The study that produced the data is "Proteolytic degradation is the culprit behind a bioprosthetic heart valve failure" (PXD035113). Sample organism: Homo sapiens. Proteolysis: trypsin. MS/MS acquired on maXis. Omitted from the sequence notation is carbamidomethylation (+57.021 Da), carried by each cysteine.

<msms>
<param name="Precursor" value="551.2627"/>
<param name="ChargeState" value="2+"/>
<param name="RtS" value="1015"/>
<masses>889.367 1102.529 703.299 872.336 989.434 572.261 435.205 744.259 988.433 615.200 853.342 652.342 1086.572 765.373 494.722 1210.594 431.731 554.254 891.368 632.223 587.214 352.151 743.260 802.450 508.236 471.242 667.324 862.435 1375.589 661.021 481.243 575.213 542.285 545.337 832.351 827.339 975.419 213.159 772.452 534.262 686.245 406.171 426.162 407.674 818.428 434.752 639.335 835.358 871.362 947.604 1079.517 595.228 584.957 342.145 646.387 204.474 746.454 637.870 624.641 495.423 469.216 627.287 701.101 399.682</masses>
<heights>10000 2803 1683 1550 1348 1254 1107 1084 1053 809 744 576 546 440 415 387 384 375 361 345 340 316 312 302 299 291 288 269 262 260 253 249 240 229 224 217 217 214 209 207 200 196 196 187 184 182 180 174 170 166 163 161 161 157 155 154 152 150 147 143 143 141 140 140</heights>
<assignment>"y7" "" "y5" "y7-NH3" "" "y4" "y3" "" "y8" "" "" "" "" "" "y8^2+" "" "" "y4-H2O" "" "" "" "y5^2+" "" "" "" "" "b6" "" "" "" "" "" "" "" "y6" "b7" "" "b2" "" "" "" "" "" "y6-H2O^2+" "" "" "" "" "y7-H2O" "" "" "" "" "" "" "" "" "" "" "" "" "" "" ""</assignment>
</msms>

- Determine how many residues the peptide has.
  Number of residues: 9.

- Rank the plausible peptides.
  LVGEMHCQK
Confidence: near certain, 99%

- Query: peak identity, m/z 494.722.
  The signal at m/z 494.722 corresponds to y8^2+, namely the last 8 residues (VGEMHCQK), charge 2+.